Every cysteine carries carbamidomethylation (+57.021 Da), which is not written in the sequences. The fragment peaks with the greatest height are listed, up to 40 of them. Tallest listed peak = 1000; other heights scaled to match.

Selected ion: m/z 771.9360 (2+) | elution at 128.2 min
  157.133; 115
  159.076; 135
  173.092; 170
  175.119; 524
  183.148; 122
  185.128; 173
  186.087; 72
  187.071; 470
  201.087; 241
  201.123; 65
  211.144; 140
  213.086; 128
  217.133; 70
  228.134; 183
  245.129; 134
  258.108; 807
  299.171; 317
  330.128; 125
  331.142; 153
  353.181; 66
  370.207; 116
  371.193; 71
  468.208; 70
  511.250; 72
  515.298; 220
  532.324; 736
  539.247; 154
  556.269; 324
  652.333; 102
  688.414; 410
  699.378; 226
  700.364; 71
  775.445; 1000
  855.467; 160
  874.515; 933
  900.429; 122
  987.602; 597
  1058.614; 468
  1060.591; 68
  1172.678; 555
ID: DAALNALVSGVPFIR
Estimated probability: 0.99
Alternative assignments: n/a
Mods: none
Monoisotopic mass: 1541.8566 Da
Explained intensity: 78%
Protein's organism: Ruegeria pomeroyi
Matched peaks: 157.133 [int AL-CO], 159.076 [a2], 175.119 [y1], 185.128 [int AL], 186.087 [int NA], 187.071 [b2], 217.133 [int PF-CO], 228.134 [int LN], 245.129 [int PF], 258.108 [b3], 299.171 [int ALN], 353.181 [b4-H2O], 370.207 [int AALN], 371.193 [b4], 468.208 [b5-NH3], 515.298 [y4-NH3], 532.324 [y4], 539.247 [b6-NH3], 556.269 [b6], 652.333 [b7-NH3], 688.414 [y6], 775.445 [y7], 874.515 [y8], 987.602 [y9], 1172.678 [y11]

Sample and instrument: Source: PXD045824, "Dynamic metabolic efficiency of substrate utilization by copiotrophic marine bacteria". The study covers Alteromonas macleodii and Ruegeria pomeroyi DSS-3. Conditions of this sample: strain: DSS-3; material: cells; medium: acetate. Peptides were generated by digestion with trypsin. Spectra were acquired on Orbitrap Fusion.